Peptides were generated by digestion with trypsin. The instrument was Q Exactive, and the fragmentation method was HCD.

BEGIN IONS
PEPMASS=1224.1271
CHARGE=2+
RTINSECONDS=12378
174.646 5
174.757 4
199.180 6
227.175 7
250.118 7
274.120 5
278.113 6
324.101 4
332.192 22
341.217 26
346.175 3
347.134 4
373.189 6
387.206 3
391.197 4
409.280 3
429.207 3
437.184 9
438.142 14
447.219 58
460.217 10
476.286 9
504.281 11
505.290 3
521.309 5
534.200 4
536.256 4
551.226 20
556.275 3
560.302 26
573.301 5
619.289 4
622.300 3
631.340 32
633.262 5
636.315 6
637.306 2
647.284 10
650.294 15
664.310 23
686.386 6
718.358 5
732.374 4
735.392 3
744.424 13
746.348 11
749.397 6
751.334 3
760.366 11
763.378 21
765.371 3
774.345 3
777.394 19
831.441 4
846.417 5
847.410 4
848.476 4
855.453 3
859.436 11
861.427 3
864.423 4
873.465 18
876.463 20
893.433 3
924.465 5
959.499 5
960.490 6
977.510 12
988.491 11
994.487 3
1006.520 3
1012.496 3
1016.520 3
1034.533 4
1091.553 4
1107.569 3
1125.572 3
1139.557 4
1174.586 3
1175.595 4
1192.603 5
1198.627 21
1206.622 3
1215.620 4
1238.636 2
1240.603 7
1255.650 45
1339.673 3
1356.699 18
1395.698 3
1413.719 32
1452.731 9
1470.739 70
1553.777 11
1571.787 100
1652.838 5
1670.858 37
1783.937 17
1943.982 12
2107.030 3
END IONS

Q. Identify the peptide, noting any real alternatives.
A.
1) LINYC[+57.0215]LVTGGTGPLDELAIN[+0.9840]GQK: 0.99

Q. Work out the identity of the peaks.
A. y3 = 332.192, y4 = 447.219, y5 = 560.302, y6 = 631.340, y7 = 744.424, y8 = 873.465, y9 = 988.491, y11 = 1198.627, y12 = 1255.650, y13 = 1356.699, y14 = 1413.719, y15 = 1470.739, y16 = 1571.787, y17 = 1670.858, y18 = 1783.937, y19 = 1943.982, y20 = 2107.030, b2 = 227.175, b3 = 341.217, b4 = 504.281, b5 = 664.310, b6 = 777.394, b7 = 876.463, b8 = 977.510, b9 = 1034.533, b10 = 1091.553, b11 = 1192.603, y4-H2O = 429.207, y8-H2O = 855.453, y13-NH3 = 1339.673, y14-H2O = 1395.698, y15-H2O = 1452.731, y16-H2O = 1553.777, y17-H2O = 1652.838, b5-NH3 = 647.284, b6-NH3 = 760.366, b7-NH3 = 859.436, b8-H2O = 959.499, b8-NH3 = 960.490, b9-H2O = 1016.520, b11-H2O = 1174.586, a2 = 199.180, a4 = 476.286, a5 = 636.315, a6 = 749.397, prec-NH3^2+ = 1215.620, internal NY-CO = 250.118, internal C[+57.0215]L = 274.120, internal NY = 278.113, internal YC[+57.0215] = 324.101, internal C[+57.0215]LV = 373.189, internal INY = 391.197, internal YC[+57.0215]L = 437.184, internal NYC[+57.0215] = 438.142, internal YC[+57.0215]LV = 536.256, internal INYC[+57.0215] = 551.226, b11-H2O 13C = 1175.595

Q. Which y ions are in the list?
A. y3, y4, y5, y6, y7, y8, y9, y11, y12, y13, y14, y15, y16, y17, y18, y19 and y20.

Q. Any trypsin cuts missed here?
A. No missed cleavages.

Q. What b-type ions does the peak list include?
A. b2, b3, b4, b5, b6, b7, b8, b9, b10 and b11.

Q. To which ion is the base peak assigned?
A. m/z 1571.787 is y16: the last 16 residues (TGGTGPLDELAINGQK), charge 1+.